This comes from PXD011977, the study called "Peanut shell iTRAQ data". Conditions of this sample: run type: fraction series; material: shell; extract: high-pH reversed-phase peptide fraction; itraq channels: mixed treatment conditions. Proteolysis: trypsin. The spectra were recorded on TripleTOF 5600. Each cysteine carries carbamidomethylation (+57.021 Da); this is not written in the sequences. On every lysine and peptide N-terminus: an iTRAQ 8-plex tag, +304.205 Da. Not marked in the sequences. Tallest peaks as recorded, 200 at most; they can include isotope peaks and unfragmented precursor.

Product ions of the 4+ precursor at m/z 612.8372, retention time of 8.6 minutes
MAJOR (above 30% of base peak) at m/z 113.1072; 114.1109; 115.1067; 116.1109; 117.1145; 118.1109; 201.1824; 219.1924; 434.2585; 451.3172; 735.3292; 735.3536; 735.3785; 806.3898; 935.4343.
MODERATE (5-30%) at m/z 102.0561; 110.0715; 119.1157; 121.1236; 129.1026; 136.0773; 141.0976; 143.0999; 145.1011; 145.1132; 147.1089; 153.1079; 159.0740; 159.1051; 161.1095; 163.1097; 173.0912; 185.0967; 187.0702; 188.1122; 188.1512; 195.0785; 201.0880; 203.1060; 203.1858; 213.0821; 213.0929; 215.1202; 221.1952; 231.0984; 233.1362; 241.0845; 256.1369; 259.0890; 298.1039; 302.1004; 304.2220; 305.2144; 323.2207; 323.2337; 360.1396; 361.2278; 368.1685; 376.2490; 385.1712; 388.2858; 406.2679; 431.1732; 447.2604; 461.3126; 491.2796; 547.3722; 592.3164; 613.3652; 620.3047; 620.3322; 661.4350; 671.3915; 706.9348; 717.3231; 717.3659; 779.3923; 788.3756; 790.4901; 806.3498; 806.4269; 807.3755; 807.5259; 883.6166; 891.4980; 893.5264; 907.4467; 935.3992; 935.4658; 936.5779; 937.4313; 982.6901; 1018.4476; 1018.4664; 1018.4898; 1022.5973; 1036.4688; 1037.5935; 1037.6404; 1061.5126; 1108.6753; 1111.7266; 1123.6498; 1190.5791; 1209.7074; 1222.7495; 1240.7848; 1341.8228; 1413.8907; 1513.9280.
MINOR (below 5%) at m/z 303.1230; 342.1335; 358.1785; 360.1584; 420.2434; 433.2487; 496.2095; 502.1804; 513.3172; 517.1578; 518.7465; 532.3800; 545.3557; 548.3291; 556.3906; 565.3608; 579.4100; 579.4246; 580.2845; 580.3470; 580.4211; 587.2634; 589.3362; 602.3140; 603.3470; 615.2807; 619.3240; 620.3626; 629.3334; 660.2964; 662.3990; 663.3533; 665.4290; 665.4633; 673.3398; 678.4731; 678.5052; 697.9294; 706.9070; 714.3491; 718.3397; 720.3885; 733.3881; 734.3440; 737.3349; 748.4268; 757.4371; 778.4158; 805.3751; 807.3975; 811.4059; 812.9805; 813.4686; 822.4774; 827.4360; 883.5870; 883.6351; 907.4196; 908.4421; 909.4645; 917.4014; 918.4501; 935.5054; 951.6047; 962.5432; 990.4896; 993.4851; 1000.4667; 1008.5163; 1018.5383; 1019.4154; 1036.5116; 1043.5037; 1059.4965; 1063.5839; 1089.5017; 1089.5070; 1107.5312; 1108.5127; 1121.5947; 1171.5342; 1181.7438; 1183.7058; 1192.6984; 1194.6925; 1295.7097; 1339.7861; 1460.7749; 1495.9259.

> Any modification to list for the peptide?
Negative.

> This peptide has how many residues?
Length: 14 residues.

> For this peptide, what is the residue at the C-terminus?
K, that is, lysine.

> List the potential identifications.
  EGEDAETATEEVKK [99%]

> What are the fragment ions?
imm E at 102.0561 | reporter ion at 113.1072 | reporter ion at 114.1109 | reporter ion at 115.1067 | reporter ion at 116.1109 | reporter ion at 117.1145 | reporter ion at 118.1109 | reporter ion at 119.1157 | internal GED at 302.1004 | cleaved tag at 305.2144 | internal TEE-H2O at 342.1335 | internal TEE at 360.1396 | a1 at 406.2679 | b1 at 434.2585 | y1 at 451.3172 | b2 at 491.2796 | y4-H2O 2+ at 547.3722 | y9 3+ at 548.3291 | a3 at 592.3164 | b3-H2O at 602.3140 | b3 at 620.3322 | y6-H2O 2+ at 662.3990 | y7-H2O 2+ at 697.9294 | y7 2+ at 706.9348 | b4-H2O at 717.3231 | b4 at 735.3536 | b5-H2O at 788.3756 | b5 at 806.3898 | b5 M+1 at 807.3975 | y9-H2O 2+ at 812.9805 | y9-NH3 2+ at 813.4686 | y2 at 883.6166 | b6 at 935.4343 | y3 at 982.6901 | b13-H2O 2+ at 990.4896 | b7-H2O at 1018.4664 | b7 at 1036.4688 | b8-H2O at 1089.5070 | b8 at 1107.5312 | y4 at 1111.7266 | y5-H2O at 1222.7495 | y5 at 1240.7848 | y6 at 1341.8228 | y8-H2O at 1495.9259 | y8 at 1513.9280

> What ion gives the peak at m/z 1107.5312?
That peak, m/z 1107.5312, is b8: the first 8 residues (EGEDAETA), charge 1+.